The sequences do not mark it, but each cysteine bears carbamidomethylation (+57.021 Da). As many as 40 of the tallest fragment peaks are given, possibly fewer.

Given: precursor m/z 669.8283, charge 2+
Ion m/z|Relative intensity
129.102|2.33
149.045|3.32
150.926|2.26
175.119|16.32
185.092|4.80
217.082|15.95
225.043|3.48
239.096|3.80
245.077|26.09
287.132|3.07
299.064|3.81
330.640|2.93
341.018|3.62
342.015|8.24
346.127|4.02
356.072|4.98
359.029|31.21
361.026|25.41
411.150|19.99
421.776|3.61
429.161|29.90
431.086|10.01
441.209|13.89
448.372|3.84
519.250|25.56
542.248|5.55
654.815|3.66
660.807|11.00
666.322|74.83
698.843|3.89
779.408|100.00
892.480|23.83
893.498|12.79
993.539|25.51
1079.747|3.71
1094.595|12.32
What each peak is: 175.119 (y1), 217.082 (a2), 245.077 (b2), 287.132 (y2-NH3), 346.127 (b3), 429.161 (b4-H2O), 519.250 (y4), 542.248 (b5-H2O), 666.322 (y5), 779.408 (y6), 892.480 (y7), 993.539 (y8), 1094.595 (y9)
Hits:
1. DETTILFSQER | moderate
2. DETTIIFSQER | very low
Observed mass: 1337.642 Da

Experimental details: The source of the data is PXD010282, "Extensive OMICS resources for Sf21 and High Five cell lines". Species in the dataset: Spodoptera frugiperda and Trichoplusia ni. Sample conditions: strain: High Five; material: cells; extract: tryptic peptides, high pH reversed-phase prefractionated; method: MaxQuant Andromeda peak list, HCD FTMS. Digested with trypsin. Fragment peaks have been charge-reduced to 1+ wherever their charge could be determined.